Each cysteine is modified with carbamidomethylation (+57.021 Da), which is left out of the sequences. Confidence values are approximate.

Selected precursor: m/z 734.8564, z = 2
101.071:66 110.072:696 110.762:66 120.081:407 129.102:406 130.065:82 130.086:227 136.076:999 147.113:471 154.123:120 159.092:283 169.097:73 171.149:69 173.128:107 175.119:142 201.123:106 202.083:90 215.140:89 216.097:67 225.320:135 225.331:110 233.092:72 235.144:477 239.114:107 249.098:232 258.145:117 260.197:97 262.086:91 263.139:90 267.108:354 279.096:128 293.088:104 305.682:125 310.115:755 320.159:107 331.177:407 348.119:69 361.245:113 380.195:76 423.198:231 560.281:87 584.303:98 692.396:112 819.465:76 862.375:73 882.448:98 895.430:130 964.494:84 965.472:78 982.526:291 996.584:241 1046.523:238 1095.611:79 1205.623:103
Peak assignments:
147.113: y1
260.197: y2
361.245: y3
1046.523: y8
310.115: b2
423.198: b3
862.375: b6
129.102: y1-18
130.086: y1-17
819.465: y7-64
982.526: y8-64
1095.611: y9-64
173.128: VT-28 internal
201.123: VT internal
215.140: TI internal
110.072: Imm-H
120.081: Imm-F
136.076: Imm-Y
Peptide call: [+43.0058]-EHLYFEM[+15.9949]VTIK
Certainty: 50%
Alternative assignments: none of these (confidence 50%)
Observed mass: 1467.698 Da

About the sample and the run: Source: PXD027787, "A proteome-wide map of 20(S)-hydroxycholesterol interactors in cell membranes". The sample material stems from Mus musculus. The sample: strain: NIH3T3; material: cell lysate; extract: biotinylated 20(S)-hydroxycholesterol probe pulldown. Protease for the digest: trypsin. How were the ions fragmented? By HCD.